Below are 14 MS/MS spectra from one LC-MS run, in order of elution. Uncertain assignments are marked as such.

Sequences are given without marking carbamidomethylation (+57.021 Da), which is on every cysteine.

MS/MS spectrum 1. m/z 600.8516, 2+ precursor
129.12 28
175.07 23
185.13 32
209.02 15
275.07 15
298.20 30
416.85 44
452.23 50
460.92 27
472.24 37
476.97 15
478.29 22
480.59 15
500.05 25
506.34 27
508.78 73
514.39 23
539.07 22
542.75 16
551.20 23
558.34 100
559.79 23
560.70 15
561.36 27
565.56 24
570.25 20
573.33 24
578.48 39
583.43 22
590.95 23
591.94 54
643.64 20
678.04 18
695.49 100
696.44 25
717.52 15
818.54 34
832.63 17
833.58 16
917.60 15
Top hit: ALLAHHGAALAR, near certain, 99%
Labelled peaks:
129.12 28 n/a
175.07 23 y1
185.13 32 b2
209.02 15 n/a
275.07 15 n/a
298.20 30 b3
416.85 44 y8^2
452.23 50 y9^2
460.92 27 n/a
472.24 37 n/a
476.97 15 n/a
478.29 22 a5
480.59 15 n/a
500.05 25 n/a
506.34 27 b5
508.78 73 y10^2
514.39 23 n/a
539.07 22 n/a
542.75 16 n/a
551.20 23 n/a
558.34 100 y6
559.79 23 n/a
560.70 15 n/a
561.36 27 n/a
565.56 24 y11^2
570.25 20 n/a
573.33 24 n/a
578.48 39 n/a
583.43 22 n/a
590.95 23 n/a
591.94 54 precursor-18^2
643.64 20 n/a
678.04 18 n/a
695.49 100 y7
696.44 25 y7 M+1
717.52 15 n/a
818.54 34 n/a
832.63 17 n/a
833.58 16 n/a
917.60 15 n/a

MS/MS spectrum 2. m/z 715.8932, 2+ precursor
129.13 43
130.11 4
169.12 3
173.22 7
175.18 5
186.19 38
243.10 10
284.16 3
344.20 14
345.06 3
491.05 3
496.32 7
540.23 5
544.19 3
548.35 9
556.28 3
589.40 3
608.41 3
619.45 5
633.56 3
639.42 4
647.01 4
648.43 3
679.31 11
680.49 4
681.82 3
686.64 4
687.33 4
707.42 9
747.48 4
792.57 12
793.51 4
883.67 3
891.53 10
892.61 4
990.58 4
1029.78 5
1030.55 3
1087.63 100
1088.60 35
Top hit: TGGKPVVLMGGGTTR, near certain, 99%
Labelled peaks:
129.13 43 n/a
130.11 4 n/a
169.12 3 n/a
173.22 7 n/a
175.18 5 y1
186.19 38 n/a
243.10 10 n/a
284.16 3 n/a
344.20 14 b4
345.06 3 n/a
491.05 3 n/a
496.32 7 n/a
540.23 5 b6
544.19 3 n/a
548.35 9 y6
556.28 3 n/a
589.40 3 n/a
608.41 3 y12^2
619.45 5 n/a
633.56 3 n/a
639.42 4 b7
647.01 4 n/a
648.43 3 n/a
679.31 11 y7
680.49 4 y7 M+1
681.82 3 n/a
686.64 4 n/a
687.33 4 n/a
707.42 9 n/a
747.48 4 n/a
792.57 12 y8
793.51 4 y8 M+1
883.67 3 b9
891.53 10 y9
892.61 4 y9 M+1
990.58 4 y10
1029.78 5 n/a
1030.55 3 n/a
1087.63 100 y11
1088.60 35 y11 M+1

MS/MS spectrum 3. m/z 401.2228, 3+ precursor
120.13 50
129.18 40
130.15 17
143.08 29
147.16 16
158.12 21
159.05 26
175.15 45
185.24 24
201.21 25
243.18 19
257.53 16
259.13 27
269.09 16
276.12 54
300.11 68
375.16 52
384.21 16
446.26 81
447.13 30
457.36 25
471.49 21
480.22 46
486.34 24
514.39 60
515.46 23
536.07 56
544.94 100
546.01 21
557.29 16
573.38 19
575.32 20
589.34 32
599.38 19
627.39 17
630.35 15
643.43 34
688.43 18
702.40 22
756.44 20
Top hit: IERDLEAVTR, near certain, 99%
Labelled peaks:
120.13 50 n/a
129.18 40 n/a
130.15 17 n/a
143.08 29 n/a
147.16 16 n/a
158.12 21 y1-17
159.05 26 n/a
175.15 45 y1
185.24 24 n/a
201.21 25 n/a
243.18 19 b2
257.53 16 b4^2
259.13 27 y2-17
269.09 16 n/a
276.12 54 y2
300.11 68 n/a
375.16 52 y3
384.21 16 n/a
446.26 81 y4
447.13 30 y4 M+1
457.36 25 n/a
471.49 21 n/a
480.22 46 y8^2
486.34 24 n/a
514.39 60 b9^2
515.46 23 n/a
536.07 56 n/a
544.94 100 y9^2
546.01 21 n/a
557.29 16 y5-18
573.38 19 n/a
575.32 20 y5
589.34 32 n/a
599.38 19 n/a
627.39 17 b5
630.35 15 n/a
643.43 34 n/a
688.43 18 y6
702.40 22 n/a
756.44 20 b6

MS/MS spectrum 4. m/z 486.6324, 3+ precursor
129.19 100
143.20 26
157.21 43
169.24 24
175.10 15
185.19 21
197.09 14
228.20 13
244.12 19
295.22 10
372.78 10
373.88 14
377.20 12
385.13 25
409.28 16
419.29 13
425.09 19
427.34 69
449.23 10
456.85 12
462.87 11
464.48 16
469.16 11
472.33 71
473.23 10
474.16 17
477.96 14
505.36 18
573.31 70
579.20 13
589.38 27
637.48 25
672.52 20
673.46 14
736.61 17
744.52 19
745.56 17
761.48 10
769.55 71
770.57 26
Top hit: ALKTFKPVTPSLR, near certain, 99%
Labelled peaks:
129.19 100 n/a
143.20 26 n/a
157.21 43 n/a
169.24 24 n/a
175.10 15 y1
185.19 21 b2
197.09 14 n/a
228.20 13 n/a
244.12 19 n/a
295.22 10 b3-18
372.78 10 n/a
373.88 14 n/a
377.20 12 n/a
385.13 25 n/a
409.28 16 n/a
419.29 13 n/a
425.09 19 n/a
427.34 69 n/a
449.23 10 y8^2
456.85 12 n/a
462.87 11 n/a
464.48 16 n/a
469.16 11 n/a
472.33 71 y4
473.23 10 y4 M+1
474.16 17 n/a
477.96 14 n/a
505.36 18 n/a
573.31 70 y5
579.20 13 n/a
589.38 27 n/a
637.48 25 y11^2
672.52 20 y6
673.46 14 n/a
736.61 17 n/a
744.52 19 n/a
745.56 17 n/a
761.48 10 n/a
769.55 71 y7
770.57 26 y7 M+1

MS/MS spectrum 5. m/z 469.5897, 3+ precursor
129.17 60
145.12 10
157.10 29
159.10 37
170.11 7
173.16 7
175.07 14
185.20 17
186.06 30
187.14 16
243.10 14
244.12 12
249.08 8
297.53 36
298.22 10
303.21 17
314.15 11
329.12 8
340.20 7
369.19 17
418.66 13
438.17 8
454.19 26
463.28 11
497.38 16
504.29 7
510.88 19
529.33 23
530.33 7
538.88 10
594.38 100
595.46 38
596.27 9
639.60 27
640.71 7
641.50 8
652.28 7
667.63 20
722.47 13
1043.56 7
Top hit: EAWLAGGKPPAPGR, near certain, 99%
Labelled peaks:
129.17 60 n/a
145.12 10 n/a
157.10 29 y1-18
159.10 37 immonium W
170.11 7 n/a
173.16 7 a2
175.07 14 y1
185.20 17 n/a
186.06 30 n/a
187.14 16 n/a
243.10 14 n/a
244.12 12 n/a
249.08 8 y5^2
297.53 36 n/a
298.22 10 n/a
303.21 17 y10^3
314.15 11 n/a
329.12 8 y3
340.20 7 n/a
369.19 17 b3-18
418.66 13 y9^2
438.17 8 n/a
454.19 26 y10^2
463.28 11 n/a
497.38 16 y5
504.29 7 b10^2
510.88 19 y11^2
529.33 23 n/a
530.33 7 n/a
538.88 10 n/a
594.38 100 y6
595.46 38 y6 M+1
596.27 9 n/a
639.60 27 y13^2
640.71 7 n/a
641.50 8 n/a
652.28 7 n/a
667.63 20 n/a
722.47 13 y7
1043.56 7 n/a

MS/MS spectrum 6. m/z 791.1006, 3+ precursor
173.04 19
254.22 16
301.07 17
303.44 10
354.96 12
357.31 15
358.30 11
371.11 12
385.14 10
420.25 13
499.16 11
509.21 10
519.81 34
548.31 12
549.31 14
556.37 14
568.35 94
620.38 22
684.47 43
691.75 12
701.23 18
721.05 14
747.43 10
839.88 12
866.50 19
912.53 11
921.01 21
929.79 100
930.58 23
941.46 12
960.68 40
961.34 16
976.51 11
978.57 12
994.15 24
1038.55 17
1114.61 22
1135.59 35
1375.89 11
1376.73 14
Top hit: VTAIEPGTVKPFDEVKDEIRK, very likely, 90%
Labelled peaks:
173.04 19 a2
254.22 16 b3-18
301.07 17 n/a
303.44 10 y2
354.96 12 n/a
357.31 15 a4
358.30 11 n/a
371.11 12 n/a
385.14 10 b4
420.25 13 n/a
499.16 11 b10^2
509.21 10 n/a
519.81 34 n/a
548.31 12 n/a
549.31 14 n/a
556.37 14 n/a
568.35 94 n/a
620.38 22 n/a
684.47 43 n/a
691.75 12 n/a
701.23 18 n/a
721.05 14 n/a
747.43 10 n/a
839.88 12 n/a
866.50 19 n/a
912.53 11 n/a
921.01 21 n/a
929.79 100 y16^2
930.58 23 n/a
941.46 12 n/a
960.68 40 n/a
961.34 16 n/a
976.51 11 n/a
978.57 12 b18^2 or b10-18
994.15 24 y17^2
1038.55 17 n/a
1114.61 22 y9-17
1135.59 35 n/a
1375.89 11 y11
1376.73 14 n/a

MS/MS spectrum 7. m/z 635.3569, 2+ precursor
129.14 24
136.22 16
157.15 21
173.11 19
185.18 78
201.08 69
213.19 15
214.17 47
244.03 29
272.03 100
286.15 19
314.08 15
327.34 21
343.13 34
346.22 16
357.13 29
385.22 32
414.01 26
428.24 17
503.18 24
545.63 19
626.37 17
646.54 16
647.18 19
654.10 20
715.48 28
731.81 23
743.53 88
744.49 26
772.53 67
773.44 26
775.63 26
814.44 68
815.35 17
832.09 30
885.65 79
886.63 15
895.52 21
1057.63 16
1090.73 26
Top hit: AEAIAAPTLDAVK, near certain, 99%
Labelled peaks:
129.14 24 y1-18
136.22 16 n/a
157.15 21 n/a
173.11 19 a2
185.18 78 n/a
201.08 69 b2
213.19 15 n/a
214.17 47 n/a
244.03 29 a3
272.03 100 b3
286.15 19 n/a
314.08 15 n/a
327.34 21 n/a
343.13 34 n/a
346.22 16 n/a
357.13 29 a4
385.22 32 b4
414.01 26 n/a
428.24 17 a5
503.18 24 n/a
545.63 19 n/a
626.37 17 precursor-18^2
646.54 16 y6
647.18 19 n/a
654.10 20 n/a
715.48 28 n/a
731.81 23 n/a
743.53 88 y7
744.49 26 y7 M+1
772.53 67 n/a
773.44 26 n/a
775.63 26 n/a
814.44 68 y8
815.35 17 y8 M+1
832.09 30 n/a
885.65 79 y9
886.63 15 y9 M+1
895.52 21 n/a
1057.63 16 n/a
1090.73 26 n/a

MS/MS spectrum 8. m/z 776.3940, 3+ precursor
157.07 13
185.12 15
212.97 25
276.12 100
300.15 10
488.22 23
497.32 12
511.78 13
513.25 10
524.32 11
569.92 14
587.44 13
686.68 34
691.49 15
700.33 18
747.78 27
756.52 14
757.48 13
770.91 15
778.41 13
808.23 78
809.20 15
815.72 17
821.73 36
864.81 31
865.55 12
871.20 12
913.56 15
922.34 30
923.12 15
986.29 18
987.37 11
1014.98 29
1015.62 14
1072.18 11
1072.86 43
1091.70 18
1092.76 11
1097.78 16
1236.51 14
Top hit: SPDGQDLPNRGVYLEVVPDTR, near certain, 99%
Labelled peaks:
157.07 13 a2 or y1-18
185.12 15 b2
212.97 25 n/a
276.12 100 y2
300.15 10 b3
488.22 23 y4
497.32 12 n/a
511.78 13 n/a
513.25 10 n/a
524.32 11 n/a
569.92 14 n/a
587.44 13 y5
686.68 34 y6
691.49 15 b13-18^2
700.33 18 b13^2
747.78 27 y20^3 or b14-18^2
756.52 14 n/a
757.48 13 n/a
770.91 15 n/a
778.41 13 n/a
808.23 78 y14^2
809.20 15 n/a
815.72 17 n/a
821.73 36 b15^2
864.81 31 y15^2
865.55 12 n/a
871.20 12 b16^2
913.56 15 n/a
922.34 30 y16^2
923.12 15 n/a
986.29 18 y17^2
987.37 11 n/a
1014.98 29 y18^2
1015.62 14 n/a
1072.18 11 y19^2
1072.86 43 n/a
1091.70 18 y9
1092.76 11 y9 M+1
1097.78 16 n/a
1236.51 14 b12

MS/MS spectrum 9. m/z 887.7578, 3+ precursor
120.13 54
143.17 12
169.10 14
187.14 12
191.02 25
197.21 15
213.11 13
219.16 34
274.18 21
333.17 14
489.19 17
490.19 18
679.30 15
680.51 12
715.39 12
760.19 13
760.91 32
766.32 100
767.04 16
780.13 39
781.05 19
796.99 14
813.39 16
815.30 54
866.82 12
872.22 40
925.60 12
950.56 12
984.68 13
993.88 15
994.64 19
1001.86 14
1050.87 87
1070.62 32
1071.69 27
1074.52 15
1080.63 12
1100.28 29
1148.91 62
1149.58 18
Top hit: SMFPVNSGVGAQGPDHLTFDLADASK, very likely, 90%
Labelled peaks:
120.13 54 immonium F
143.17 12 n/a
169.10 14 n/a
187.14 12 n/a
191.02 25 a2
197.21 15 n/a
213.11 13 n/a
219.16 34 b2
274.18 21 n/a
333.17 14 n/a
489.19 17 n/a
490.19 18 n/a
679.30 15 n/a
680.51 12 n/a
715.39 12 y13^2
760.19 13 n/a
760.91 32 n/a
766.32 100 y23^3
767.04 16 n/a
780.13 39 n/a
781.05 19 n/a
796.99 14 n/a
813.39 16 n/a
815.30 54 y24^3
866.82 12 n/a
872.22 40 y17^2
925.60 12 n/a
950.56 12 n/a
984.68 13 y20-18^2
993.88 15 y20^2
994.64 19 n/a
1001.86 14 n/a
1050.87 87 y21^2
1070.62 32 n/a
1071.69 27 n/a
1074.52 15 n/a
1080.63 12 y10
1100.28 29 y22^2
1148.91 62 y23^2
1149.58 18 n/a

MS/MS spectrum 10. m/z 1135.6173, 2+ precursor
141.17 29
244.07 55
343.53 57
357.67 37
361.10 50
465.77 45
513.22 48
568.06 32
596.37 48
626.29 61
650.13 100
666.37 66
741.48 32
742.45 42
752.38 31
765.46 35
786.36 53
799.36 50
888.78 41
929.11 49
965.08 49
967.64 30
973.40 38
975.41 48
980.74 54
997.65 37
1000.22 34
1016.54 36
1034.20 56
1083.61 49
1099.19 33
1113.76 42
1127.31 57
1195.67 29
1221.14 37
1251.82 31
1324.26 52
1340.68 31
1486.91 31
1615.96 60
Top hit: GEGVSTLGVDIEFPVDAVIKPK, toss-up, 60%
Labelled peaks:
141.17 29 n/a
244.07 55 b3 or y2
343.53 57 n/a
357.67 37 n/a
361.10 50 n/a
465.77 45 n/a
513.22 48 b6-18
568.06 32 n/a
596.37 48 n/a
626.29 61 b7-18
650.13 100 n/a
666.37 66 n/a
741.48 32 n/a
742.45 42 n/a
752.38 31 n/a
765.46 35 n/a
786.36 53 n/a
799.36 50 n/a
888.78 41 n/a
929.11 49 n/a
965.08 49 n/a
967.64 30 n/a
973.40 38 n/a
975.41 48 n/a
980.74 54 n/a
997.65 37 n/a
1000.22 34 n/a
1016.54 36 n/a
1034.20 56 n/a
1083.61 49 n/a
1099.19 33 n/a
1113.76 42 y10
1127.31 57 n/a
1195.67 29 n/a
1221.14 37 n/a
1251.82 31 n/a
1324.26 52 n/a
1340.68 31 n/a
1486.91 31 n/a
1615.96 60 b16

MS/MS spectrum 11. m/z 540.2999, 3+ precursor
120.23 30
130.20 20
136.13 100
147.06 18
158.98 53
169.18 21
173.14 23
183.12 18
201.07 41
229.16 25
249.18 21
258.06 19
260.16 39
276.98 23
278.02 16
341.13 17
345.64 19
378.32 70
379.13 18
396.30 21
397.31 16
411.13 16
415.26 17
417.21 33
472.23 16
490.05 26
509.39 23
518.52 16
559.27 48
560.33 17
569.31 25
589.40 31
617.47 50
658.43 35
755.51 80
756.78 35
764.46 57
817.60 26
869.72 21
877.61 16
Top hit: LDWATYNPVSLVLK, near certain, 99%
Labelled peaks:
120.23 30 n/a
130.20 20 n/a
136.13 100 immonium Y
147.06 18 y1
158.98 53 immonium W
169.18 21 n/a
173.14 23 n/a
183.12 18 n/a
201.07 41 a2
229.16 25 b2
249.18 21 n/a
258.06 19 n/a
260.16 39 y2
276.98 23 n/a
278.02 16 n/a
341.13 17 n/a
345.64 19 n/a
378.32 70 y7^2
379.13 18 n/a
396.30 21 n/a
397.31 16 n/a
411.13 16 n/a
415.26 17 b3
417.21 33 n/a
472.23 16 y4 or b8-18^2
490.05 26 n/a
509.39 23 n/a
518.52 16 n/a
559.27 48 y5
560.33 17 y5 M+1
569.31 25 b5-18
589.40 31 n/a
617.47 50 n/a
658.43 35 y6
755.51 80 y7
756.78 35 n/a
764.46 57 n/a
817.60 26 n/a
869.72 21 n/a
877.61 16 n/a

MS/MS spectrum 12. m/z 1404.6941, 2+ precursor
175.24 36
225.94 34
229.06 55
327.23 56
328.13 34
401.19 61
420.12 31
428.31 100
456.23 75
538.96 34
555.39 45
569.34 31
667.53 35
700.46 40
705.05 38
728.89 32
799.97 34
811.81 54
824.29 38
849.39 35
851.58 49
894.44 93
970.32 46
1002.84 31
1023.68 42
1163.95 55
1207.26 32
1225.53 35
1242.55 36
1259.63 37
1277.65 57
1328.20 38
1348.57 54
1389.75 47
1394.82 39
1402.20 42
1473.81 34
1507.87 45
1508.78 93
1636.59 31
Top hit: GGIVEVQGTAEMEPFTDEQFLELLR, very likely, 90%
Labelled peaks:
175.24 36 y1
225.94 34 n/a
229.06 55 n/a
327.23 56 b4
328.13 34 n/a
401.19 61 y3
420.12 31 n/a
428.31 100 n/a
456.23 75 b5
538.96 34 n/a
555.39 45 b6
569.34 31 n/a
667.53 35 n/a
700.46 40 n/a
705.05 38 n/a
728.89 32 n/a
799.97 34 n/a
811.81 54 n/a
824.29 38 n/a
849.39 35 n/a
851.58 49 n/a
894.44 93 b10-18
970.32 46 n/a
1002.84 31 n/a
1023.68 42 b11-18
1163.95 55 n/a
1207.26 32 n/a
1225.53 35 n/a
1242.55 36 n/a
1259.63 37 n/a
1277.65 57 n/a
1328.20 38 n/a
1348.57 54 n/a
1389.75 47 n/a
1394.82 39 n/a
1402.20 42 n/a
1473.81 34 n/a
1507.87 45 y12
1508.78 93 n/a
1636.59 31 y13

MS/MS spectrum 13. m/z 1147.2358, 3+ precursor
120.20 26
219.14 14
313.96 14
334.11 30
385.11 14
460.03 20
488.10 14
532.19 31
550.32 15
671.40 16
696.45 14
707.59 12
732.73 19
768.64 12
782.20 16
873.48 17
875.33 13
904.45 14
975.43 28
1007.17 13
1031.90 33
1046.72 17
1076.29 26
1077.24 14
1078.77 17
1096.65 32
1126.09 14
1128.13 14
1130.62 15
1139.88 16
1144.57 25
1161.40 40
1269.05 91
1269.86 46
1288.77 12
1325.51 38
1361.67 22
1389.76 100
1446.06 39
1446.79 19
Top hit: FADSEIGALSEEELTQFEALIEVPDRDLFR, very likely, 90%
Labelled peaks:
120.20 26 immonium F
219.14 14 b2
313.96 14 n/a
334.11 30 b3
385.11 14 n/a
460.03 20 y7^2
488.10 14 n/a
532.19 31 b5-18
550.32 15 y4 or b5
671.40 16 n/a
696.45 14 n/a
707.59 12 n/a
732.73 19 n/a
768.64 12 n/a
782.20 16 n/a
873.48 17 n/a
875.33 13 n/a
904.45 14 b9
975.43 28 y16^2
1007.17 13 n/a
1031.90 33 y17^2
1046.72 17 n/a
1076.29 26 n/a
1077.24 14 n/a
1078.77 17 n/a
1096.65 32 n/a
1126.09 14 n/a
1128.13 14 n/a
1130.62 15 n/a
1139.88 16 n/a
1144.57 25 n/a
1161.40 40 n/a
1269.05 91 y21^2
1269.86 46 n/a
1288.77 12 n/a
1325.51 38 y22^2
1361.67 22 n/a
1389.76 100 n/a
1446.06 39 y25^2 or b26^2
1446.79 19 n/a

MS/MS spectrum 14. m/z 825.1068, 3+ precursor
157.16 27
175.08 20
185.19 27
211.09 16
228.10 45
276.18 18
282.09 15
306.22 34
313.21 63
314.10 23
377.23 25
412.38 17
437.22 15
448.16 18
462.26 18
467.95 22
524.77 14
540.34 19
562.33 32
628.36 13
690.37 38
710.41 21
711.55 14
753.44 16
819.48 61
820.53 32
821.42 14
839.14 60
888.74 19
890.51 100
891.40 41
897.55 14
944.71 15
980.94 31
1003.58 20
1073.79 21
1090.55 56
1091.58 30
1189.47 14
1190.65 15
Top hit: ALQVQGIWFQLVSIAEQNAAMR, near certain, 99%
Labelled peaks:
157.16 27 a2 or y1-18
175.08 20 y1
185.19 27 b2
211.09 16 n/a
228.10 45 n/a
276.18 18 n/a
282.09 15 n/a
306.22 34 y2
313.21 63 b3
314.10 23 n/a
377.23 25 y3
412.38 17 b4
437.22 15 n/a
448.16 18 y4
462.26 18 n/a
467.95 22 n/a
524.77 14 n/a
540.34 19 b5
562.33 32 y5
628.36 13 n/a
690.37 38 y6
710.41 21 b7
711.55 14 n/a
753.44 16 n/a
819.48 61 n/a
820.53 32 n/a
821.42 14 n/a
839.14 60 n/a
888.74 19 n/a
890.51 100 y8
891.40 41 y8 M+1
897.55 14 n/a
944.71 15 n/a
980.94 31 n/a
1003.58 20 y9
1073.79 21 n/a
1090.55 56 y10
1091.58 30 y10 M+1
1189.47 14 n/a
1190.65 15 n/a

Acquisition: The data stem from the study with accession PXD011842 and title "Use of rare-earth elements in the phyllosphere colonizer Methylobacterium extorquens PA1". Sample: Methylorubrum extorquens PA1. Sample details: strain: PA1; material: bacterial cells. The peptides come from proteins digested with trypsin. Instrument and fragmentation method: Orbitrap Fusion, HCD. Fragment tolerance: 0.5 m/z.